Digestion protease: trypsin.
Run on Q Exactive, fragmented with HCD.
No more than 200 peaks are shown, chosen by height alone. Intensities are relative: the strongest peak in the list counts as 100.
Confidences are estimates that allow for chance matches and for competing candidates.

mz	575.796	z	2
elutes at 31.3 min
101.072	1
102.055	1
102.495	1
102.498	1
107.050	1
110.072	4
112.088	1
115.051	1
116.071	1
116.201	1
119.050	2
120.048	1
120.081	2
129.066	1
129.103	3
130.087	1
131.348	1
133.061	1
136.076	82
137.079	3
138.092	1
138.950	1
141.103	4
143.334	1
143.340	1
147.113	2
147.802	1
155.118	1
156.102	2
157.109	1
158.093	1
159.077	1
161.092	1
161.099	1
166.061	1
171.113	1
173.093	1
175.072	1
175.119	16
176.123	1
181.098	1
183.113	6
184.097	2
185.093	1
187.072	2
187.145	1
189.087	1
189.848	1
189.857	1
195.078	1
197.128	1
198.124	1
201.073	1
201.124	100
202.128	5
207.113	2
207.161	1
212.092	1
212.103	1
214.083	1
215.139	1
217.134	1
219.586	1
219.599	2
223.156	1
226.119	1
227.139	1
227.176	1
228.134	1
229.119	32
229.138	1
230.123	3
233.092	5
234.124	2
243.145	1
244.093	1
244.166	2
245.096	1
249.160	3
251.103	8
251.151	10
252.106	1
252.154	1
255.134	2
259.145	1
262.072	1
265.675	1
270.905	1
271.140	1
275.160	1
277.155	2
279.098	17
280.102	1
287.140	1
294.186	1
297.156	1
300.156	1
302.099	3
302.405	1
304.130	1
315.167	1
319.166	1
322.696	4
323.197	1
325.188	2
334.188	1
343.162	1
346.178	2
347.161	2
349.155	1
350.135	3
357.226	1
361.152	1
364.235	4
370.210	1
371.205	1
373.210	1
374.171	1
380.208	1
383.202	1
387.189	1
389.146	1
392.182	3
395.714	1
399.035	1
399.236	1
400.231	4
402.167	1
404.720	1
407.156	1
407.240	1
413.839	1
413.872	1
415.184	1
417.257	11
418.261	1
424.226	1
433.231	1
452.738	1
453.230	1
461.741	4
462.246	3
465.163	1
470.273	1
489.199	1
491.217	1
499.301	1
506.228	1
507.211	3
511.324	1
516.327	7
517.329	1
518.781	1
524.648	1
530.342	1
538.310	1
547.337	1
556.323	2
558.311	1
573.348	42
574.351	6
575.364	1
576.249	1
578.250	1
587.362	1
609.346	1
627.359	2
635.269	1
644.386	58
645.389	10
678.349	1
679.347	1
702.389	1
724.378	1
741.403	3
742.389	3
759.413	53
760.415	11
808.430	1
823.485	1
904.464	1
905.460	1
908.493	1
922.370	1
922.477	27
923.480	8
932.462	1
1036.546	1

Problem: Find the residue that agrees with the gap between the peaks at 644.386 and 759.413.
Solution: The interval measures 115.027 and matches aspartate (D), residue mass 115.027.

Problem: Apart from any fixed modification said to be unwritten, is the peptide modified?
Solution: Yes, namely a diglycine remnant of ubiquitin on K8.

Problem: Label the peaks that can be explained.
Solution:
mz,ion
175.119,y1 +R
417.257,y2 +K(+114.04)
516.327,y3 +V
573.348,y4 +G
644.386,y5 +A
322.696,y5++
759.413,y6 +D
380.208,y6++
922.477,y7 +Y
461.741,y7++
229.119,b2 +DL
392.182,b3 +Y
507.211,b4 +D
578.250,b5 +A
635.269,b6 +G
157.109,y1-H2O
158.093,y1-NH3
400.231,y2-NH3
499.301,y3-NH3
556.323,y4-NH3
627.359,y5-NH3
741.403,y6-H2O
742.389,y6-NH3
371.205,y6-H2O++
904.464,y7-H2O
452.738,y7-H2O++
453.230,y7-NH3++
374.171,b3-H2O
489.199,b4-H2O
201.124,a2
101.072,internal AG-CO
129.066,internal AG
159.077,internal DA-CO
187.072,internal DA
228.134,internal AGV
244.093,internal DAG
249.160,internal LY-CO
251.103,internal YD-CO
277.155,internal LY
279.098,internal YD
343.162,internal DAGV
350.135,internal YDA
399.236,internal GVK(+114.04)
407.156,internal YDAG
470.273,internal AGVK(+114.04)
112.088,imm(R-NH3)
136.076,imm(Y)
137.079,imm(Y) 13C
176.123,y1 13C
202.128,a2 13C
230.123,b2 13C
252.106,internal YD-CO 13C
280.102,internal YD 13C
323.197,y5++ 13C
418.261,y2 13C
462.246,y7++ 13C
517.329,y3 13C
574.351,y4 13C
645.389,y5 13C
760.415,y6 13C
905.460,y7-H2O 13C
923.480,y7 13C

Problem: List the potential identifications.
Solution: DLYDAGVK(+114.04)R
Confidence: 99%

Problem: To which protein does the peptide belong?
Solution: Annexin A2 (ANXA2, P07355), residues 197 to 205 (not unique: other genes encoding it, 1).

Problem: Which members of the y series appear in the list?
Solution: y1, y2, y3, y4, y5, y6 and y7.